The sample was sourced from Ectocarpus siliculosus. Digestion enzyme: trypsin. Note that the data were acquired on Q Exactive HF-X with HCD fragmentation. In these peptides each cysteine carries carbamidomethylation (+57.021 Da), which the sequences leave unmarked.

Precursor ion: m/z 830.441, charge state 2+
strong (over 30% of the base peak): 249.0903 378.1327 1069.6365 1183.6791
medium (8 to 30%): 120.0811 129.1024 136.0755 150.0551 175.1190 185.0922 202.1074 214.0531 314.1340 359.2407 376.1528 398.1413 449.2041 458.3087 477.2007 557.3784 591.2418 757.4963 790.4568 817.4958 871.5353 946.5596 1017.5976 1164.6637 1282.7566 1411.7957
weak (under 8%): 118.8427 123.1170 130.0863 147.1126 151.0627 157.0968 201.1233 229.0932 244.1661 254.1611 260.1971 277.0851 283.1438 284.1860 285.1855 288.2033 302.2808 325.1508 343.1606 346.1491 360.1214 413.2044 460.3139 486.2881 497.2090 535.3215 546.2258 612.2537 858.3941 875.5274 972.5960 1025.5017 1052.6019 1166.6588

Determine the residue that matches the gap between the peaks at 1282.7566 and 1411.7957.
The gap equals 129.0391 and corresponds to glutamate (E), which has a residue mass of 129.0426.

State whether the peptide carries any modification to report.
Yes, it is modified: oxidation on M2.

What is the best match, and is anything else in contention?
TM(ox)EVNPTNSIVVALR, 0.99

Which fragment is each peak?
175.1190 y1, 185.0922 b2-CH4SO, 201.1233 int SI, 249.0903 b2, 277.0851 int M(ox)E, 288.2033 y2, 314.1340 b3-CH4SO, 325.1508 int EVN-H2O, 343.1606 int EVN, 359.2407 y3, 360.1214 b3-H2O, 376.1528 int M(ox)EV, 378.1327 b3, 413.2044 b4-CH4SO, 449.2041 a4, 458.3087 y4, 477.2007 b4, 535.3215 y10^2, 557.3784 y5, 591.2418 b5, 757.4963 y7, 871.5353 y8, 1052.6019 y10-NH3, 1069.6365 y10, 1166.6588 y11-NH3, 1183.6791 y11, 1282.7566 y12, 1411.7957 y13

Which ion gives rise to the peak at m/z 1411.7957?
Peak at m/z 1411.7957, assigned y13: the last 13 residues (EVNPTNSIVVALR), charge 1+.

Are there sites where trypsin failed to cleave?
Missed cleavages: none.

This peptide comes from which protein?
Heat shock protein 90 (HSP2, D7FJU9), residues 616 to 630.

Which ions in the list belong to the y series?
y1, y2, y3, y4, y5, y7, y8, y10, y11, y12 and y13.